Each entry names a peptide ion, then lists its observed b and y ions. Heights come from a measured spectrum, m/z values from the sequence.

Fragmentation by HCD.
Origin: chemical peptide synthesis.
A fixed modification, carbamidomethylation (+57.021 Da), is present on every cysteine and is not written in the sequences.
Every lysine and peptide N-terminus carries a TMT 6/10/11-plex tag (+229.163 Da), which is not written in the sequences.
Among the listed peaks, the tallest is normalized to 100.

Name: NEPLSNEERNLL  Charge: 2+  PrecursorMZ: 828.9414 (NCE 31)
245.186 : 3 "y_2"
344.213 : 34 "b_1"
473.256 : 100 "b_2"
515.330 : 23 "y_4"
570.308 : 5 "b_3"
592.817 : 1 "y_10²⁺"
644.373 : 40 "y_5"
649.831 : 31 "b_9²⁺"
683.393 : 22 "b_4"
706.852 : 29 "b_10²⁺"
763.394 : 32 "b_11²⁺"
770.425 : 12 "b_5"
773.415 : 4 "y_6"
884.468 : 10 "b_6"
887.458 : 6 "y_7"
974.490 : 10 "y_8"
1013.510 : 26 "b_7"
1087.574 : 3 "y_9"
1142.553 : 14 "b_8"
1184.627 : 68 "y_10"
1313.670 : 10 "y_11"

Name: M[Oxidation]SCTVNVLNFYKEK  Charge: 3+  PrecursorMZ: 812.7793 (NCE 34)
376.276 : 100 "y_1"
377.206 : 27 "b_1"
431.792 : 20 "y_3²⁺"
505.318 : 60 "y_2"
513.323 : 33 "y_4²⁺"
586.858 : 53 "y_5²⁺"
624.268 : 7 "b_3"
643.879 : 60 "y_6²⁺"
700.421 : 47 "y_7²⁺"
725.316 : 20 "b_4"
749.955 : 13 "y_8²⁺"
806.977 : 27 "y_9²⁺"
824.384 : 20 "b_5"
856.511 : 20 "y_10²⁺"
862.576 : 47 "y_3"
907.035 : 20 "y_11²⁺"
938.427 : 27 "b_6"
987.050 : 27 "y_12²⁺"
1025.640 : 40 "y_4"
1030.566 : 33 "y_13²⁺"
1037.496 : 20 "b_7"
1172.708 : 27 "y_5"
1286.751 : 40 "y_6"
1399.835 : 20 "y_7"
1612.946 : 7 "y_9"

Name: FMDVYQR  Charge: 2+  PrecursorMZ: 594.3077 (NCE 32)
175.119 : 44 "y_1"
303.178 : 3 "y_2"
377.239 : 14 "b_1"
466.241 : 5 "y_3"
508.279 : 7 "b_2"
565.309 : 82 "y_4"
623.306 : 100 "b_3"
680.336 : 7 "y_5"
722.374 : 52 "b_4"
811.377 : 17 "y_6"
885.438 : 34 "b_5"
1013.496 : 19 "b_6"

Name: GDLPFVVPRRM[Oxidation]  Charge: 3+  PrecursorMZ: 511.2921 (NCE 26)
402.219 : 70 "b_2"
515.303 : 90 "b_3"
565.829 : 80 "y_9²⁺"
575.308 : 10 "y_4"
759.424 : 100 "b_5"
858.492 : 60 "b_6"

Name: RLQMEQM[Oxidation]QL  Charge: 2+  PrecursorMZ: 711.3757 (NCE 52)
132.102 : 38 "y_1"
379.731 : 23 "b_4²⁺"
386.271 : 79 "b_1"
444.252 : 90 "b_5²⁺"
499.355 : 100 "b_2"
508.281 : 23 "b_6²⁺"
627.414 : 44 "b_3"
758.454 : 21 "b_4"
887.497 : 62 "b_5"
1015.556 : 10 "b_6"

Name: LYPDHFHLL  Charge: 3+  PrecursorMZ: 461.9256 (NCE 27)
132.102 : 10 "y_1"
245.186 : 15 "y_2"
333.690 : 14 "y_5²⁺"
343.254 : 17 "b_1"
428.232 : 28 "b_5²⁺"
439.730 : 7 "y_7²⁺"
501.766 : 15 "b_6²⁺"
506.318 : 23 "b_2"
529.313 : 6 "y_4"
570.295 : 100 "b_7²⁺"
626.837 : 24 "b_8²⁺"
666.372 : 7 "y_5"
718.397 : 21 "b_4"
781.399 : 4 "y_6"
855.456 : 8 "b_5"
878.452 : 4 "y_7"
1002.525 : 20 "b_6"

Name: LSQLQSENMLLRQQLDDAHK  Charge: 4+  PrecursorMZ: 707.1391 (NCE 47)
257.171 : 37 "y_2²⁺"
292.690 : 5 "y_3²⁺"
343.254 : 36 "b_1"
376.276 : 93 "y_1"
430.286 : 44 "b_2"
447.247 : 2 "y_9³⁺"
513.335 : 25 "y_2"
558.345 : 100 "b_3"
584.372 : 16 "y_3"
671.429 : 23 "b_4"
699.399 : 8 "y_4"
726.910 : 2 "y_10²⁺"
783.452 : 2 "y_11²⁺"
799.488 : 9 "b_5"
814.426 : 4 "y_5"
886.520 : 2 "b_6"
927.510 : 2 "y_6"
1015.562 : 2 "b_7"
1055.568 : 1 "y_7"
1129.605 : 2 "b_8"

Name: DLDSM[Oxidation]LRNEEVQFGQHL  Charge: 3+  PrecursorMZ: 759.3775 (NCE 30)
132.102 : 1 "y_1"
269.161 : 100 "y_2"
345.197 : 23 "b_1"
397.219 : 2 "y_3"
454.241 : 12 "y_4"
458.281 : 4 "b_2"
573.308 : 40 "b_3"
601.309 : 8 "y_5"
660.340 : 12 "b_4"
678.836 : 3 "y_11²⁺"
724.848 : 29 "b_10²⁺"
729.368 : 4 "y_6"
774.382 : 19 "b_11²⁺"
828.436 : 4 "y_7"
838.412 : 40 "b_12²⁺"
852.412 : 7 "y_14²⁺"
911.946 : 12 "b_13²⁺"
940.456 : 24 "b_14²⁺"
957.479 : 2 "y_8"
1004.486 : 48 "b_15²⁺"

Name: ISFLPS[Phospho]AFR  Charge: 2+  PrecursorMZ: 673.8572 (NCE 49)
175.119 : 79 "y_1"
322.187 : 9 "y_2"
343.254 : 51 "b_1"
393.224 : 13 "y_3"
430.286 : 100 "b_2"
577.355 : 85 "b_3"
690.439 : 33 "b_4"

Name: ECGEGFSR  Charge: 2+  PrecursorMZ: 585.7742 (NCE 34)
175.119 : 91 "y_1"
262.151 : 11 "y_2"
359.213 : 52 "b_1"
466.241 : 100 "y_4"
519.243 : 17 "b_2"
576.265 : 20 "b_3"
595.283 : 5 "y_5"
652.305 : 17 "y_6"
705.307 : 86 "b_4"
762.329 : 69 "b_5"
812.336 : 52 "y_7"
909.397 : 54 "b_6"
996.429 : 38 "b_7"

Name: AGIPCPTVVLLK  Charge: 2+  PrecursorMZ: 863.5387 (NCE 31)
301.207 : 8 "b_1"
358.229 : 18 "b_2"
376.276 : 18 "y_1"
471.313 : 100 "b_3"
489.360 : 12 "y_2"
602.444 : 14 "y_3"
628.386 : 7 "y_9²⁺"
701.512 : 9 "y_4"
728.396 : 9 "b_5"
800.581 : 2 "y_5"
926.497 : 3 "b_7"
998.681 : 19 "y_7"
1025.565 : 5 "b_8"
1124.634 : 7 "b_9"
1158.712 : 3 "y_8"
1237.718 : 8 "b_10"
1255.765 : 82 "y_9"
1350.802 : 6 "b_11"
1368.849 : 3 "y_10"
1425.870 : 6 "y_11"